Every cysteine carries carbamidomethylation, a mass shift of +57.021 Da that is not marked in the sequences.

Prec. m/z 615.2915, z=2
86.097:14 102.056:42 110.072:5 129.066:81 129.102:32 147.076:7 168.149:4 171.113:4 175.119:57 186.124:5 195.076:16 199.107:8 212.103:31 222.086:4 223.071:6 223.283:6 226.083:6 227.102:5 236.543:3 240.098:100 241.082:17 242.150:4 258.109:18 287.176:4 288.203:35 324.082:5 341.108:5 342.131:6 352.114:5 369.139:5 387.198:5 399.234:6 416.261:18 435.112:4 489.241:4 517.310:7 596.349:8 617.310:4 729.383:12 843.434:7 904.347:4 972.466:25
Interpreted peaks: y1 +R = 175.119 | y2 +L = 288.203 | y3 +Q = 416.261 | y4 +T = 517.310 | y6 +DP = 729.383 | y7 +N = 843.434 | y8 +E = 972.466 | b2 +EQ = 258.109 | y3-NH3 = 399.234 | y5-H2O = 596.349 | b2-H2O = 240.098 | b2-NH3 = 241.082 | b3-H2O = 369.139 | a1 = 102.056 | int(PT-CO) = 171.113 | int(PT) = 199.107 | int(QL) = 242.150 | imm. L/I = 86.097
Likeliest peptide: EQENDPTQLR
Confidence: firm, 99%
Chemical formula: C49H80N16O21; Calculated mass: 1228.5684 Da; Error: +0.0 ppm; Explained intensity: 60%; Bond coverage: 7 of 9; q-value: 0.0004; Neutral mass: 1228.568 Da

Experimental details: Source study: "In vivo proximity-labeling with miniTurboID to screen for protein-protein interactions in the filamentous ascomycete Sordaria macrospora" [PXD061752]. Biological source: Sordaria macrospora. Proteolysis was carried out with trypsin. The peptides were measured on Q Exactive HF. The peak lists were processed by MaxQuant, which moves fragments of known charge to their 1+ m/z.